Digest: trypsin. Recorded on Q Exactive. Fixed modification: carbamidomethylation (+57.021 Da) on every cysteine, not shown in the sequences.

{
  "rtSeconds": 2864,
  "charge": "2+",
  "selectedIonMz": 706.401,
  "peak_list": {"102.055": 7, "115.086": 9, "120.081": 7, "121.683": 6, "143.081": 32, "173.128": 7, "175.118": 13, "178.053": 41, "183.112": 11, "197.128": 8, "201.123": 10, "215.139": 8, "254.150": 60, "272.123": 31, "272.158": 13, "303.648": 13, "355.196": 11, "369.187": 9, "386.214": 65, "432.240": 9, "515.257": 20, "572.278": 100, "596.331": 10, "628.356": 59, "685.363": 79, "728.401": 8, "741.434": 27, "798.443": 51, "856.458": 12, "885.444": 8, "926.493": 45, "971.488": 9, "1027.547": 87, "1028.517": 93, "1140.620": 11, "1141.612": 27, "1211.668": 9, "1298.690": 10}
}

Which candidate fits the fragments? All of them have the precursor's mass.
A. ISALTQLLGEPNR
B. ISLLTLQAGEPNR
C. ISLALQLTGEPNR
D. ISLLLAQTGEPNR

A, i.e. ISALTQLLGEPNR.

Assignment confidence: 0.99
Peak assignments: 175.118: y1, 386.214: y3, 515.257: y4, 572.278: y5, 685.363: y6, 798.443: y7, 926.493: y8, 1027.547: y9, 1140.620: y10, 1211.668: y11, 1298.690: y12, 201.123: b2, 272.158: b3, 369.187: y3-NH3, 183.112: b2-H2O, 254.150: b3-H2O, 596.331: b6-H2O, 173.128: a2, 197.128: int(LT-H2O), 215.139: int(LT), 102.055: imm E
Another precursor seems to contribute: AAELGDDLPVAWR, 2+, precursor 706.86. Ions: 143.081: b2, 272.123: b3, 628.356: y5, 741.434: y6, 971.488: y8, 1028.517: y9